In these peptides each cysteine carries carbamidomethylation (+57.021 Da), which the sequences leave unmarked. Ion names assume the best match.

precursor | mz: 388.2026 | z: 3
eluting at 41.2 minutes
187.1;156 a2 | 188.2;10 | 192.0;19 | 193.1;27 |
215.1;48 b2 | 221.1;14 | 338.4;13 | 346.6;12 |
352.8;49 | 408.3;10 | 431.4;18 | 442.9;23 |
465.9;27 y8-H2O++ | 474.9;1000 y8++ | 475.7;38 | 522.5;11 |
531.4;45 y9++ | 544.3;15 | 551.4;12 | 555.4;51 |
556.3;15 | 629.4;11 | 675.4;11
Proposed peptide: TISSVMIM(+15.99)HK - 90%; else TISSVM(+15.99)IMHK - 10%
Modified residues: oxidation on M8
Molecular formula: C49H87N13O15S2
Monoisotopic mass: 1161.5886 Da
Mass error: -2.3 ppm
Matched intensity: 78%
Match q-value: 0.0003
Protein match: Phosphate acetyltransferase (pta, Q600E9)
Protein positions: 141-150

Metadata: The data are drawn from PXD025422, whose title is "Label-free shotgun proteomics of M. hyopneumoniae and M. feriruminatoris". Species in the dataset: Mesomycoplasma hyopneumoniae 232 and Mycoplasma feriruminatoris. Sample details: strain: 232; material: cells; medium: Hayflick medium without glucose with 0.5% sodium pyruvate; time: 48 h growth. Proteins were subjected to digestion with trypsin. Spectra from LTQ Orbitrap Velos, fragmentation method CID. Fragment masses are of low resolution, good to about 0.5 m/z.